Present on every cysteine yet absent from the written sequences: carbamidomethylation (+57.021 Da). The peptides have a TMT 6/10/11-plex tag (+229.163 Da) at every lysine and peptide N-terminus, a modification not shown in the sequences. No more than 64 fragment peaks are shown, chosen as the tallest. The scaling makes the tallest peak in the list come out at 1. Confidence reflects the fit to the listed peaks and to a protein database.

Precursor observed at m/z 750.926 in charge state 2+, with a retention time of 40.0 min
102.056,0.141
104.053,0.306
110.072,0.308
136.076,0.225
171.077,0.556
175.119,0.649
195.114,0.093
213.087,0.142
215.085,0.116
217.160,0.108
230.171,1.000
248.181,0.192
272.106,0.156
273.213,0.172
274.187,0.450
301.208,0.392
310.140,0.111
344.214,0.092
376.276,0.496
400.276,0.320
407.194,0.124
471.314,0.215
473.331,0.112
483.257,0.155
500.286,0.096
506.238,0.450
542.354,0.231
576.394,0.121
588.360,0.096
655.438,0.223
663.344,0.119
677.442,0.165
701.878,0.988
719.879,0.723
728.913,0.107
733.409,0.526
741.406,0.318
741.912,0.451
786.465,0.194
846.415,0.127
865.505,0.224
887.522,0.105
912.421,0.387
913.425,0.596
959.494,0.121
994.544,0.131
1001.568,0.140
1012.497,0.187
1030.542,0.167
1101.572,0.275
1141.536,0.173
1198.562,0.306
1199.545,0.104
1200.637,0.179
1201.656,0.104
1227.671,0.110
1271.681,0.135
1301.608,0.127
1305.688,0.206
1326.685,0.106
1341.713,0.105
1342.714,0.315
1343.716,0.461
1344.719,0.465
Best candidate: AVAALMTNPEVR
Conf.: 99%
Elemental formula: C62[13C]4H114N17[15N]O19S
Calculated mass: 1499.8333 Da
Backbone bonds with an ion: 9 of 11
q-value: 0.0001
From protein: Cullin-associated NEDD8-dissociated protein 2 (Cand2, Q9R0L4)
Species: Rattus norvegicus
Observed mass: 1499.837 Da
Stretches of unproven order: M6-T7, P9-E10
Assignments:
175.119 → y1
274.187 → y2
500.286 → y4
846.415 → y7
959.494 → y8
1030.542 → y9
1101.572 → y10
1200.637 → y11
301.208 → b1
400.276 → b2
471.314 → b3
542.354 → b4
655.438 → b5
887.522 → b7
1001.568 → b8
1227.671 → b10
483.257 → y4-NH3
273.213 → a1
741.912 → p-H2O 2+
102.056 → imm E
104.053 → imm M
230.171 → whole tag

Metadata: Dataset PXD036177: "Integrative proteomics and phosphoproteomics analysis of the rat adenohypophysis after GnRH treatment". Material from Rattus norvegicus was analysed. Sample conditions: material: adenohypophysis; multiplexed conditions: negative control and GnRH (gonadorelin) treated. Digested with trypsin. Spectra from Q Exactive HF, fragmentation method HCD.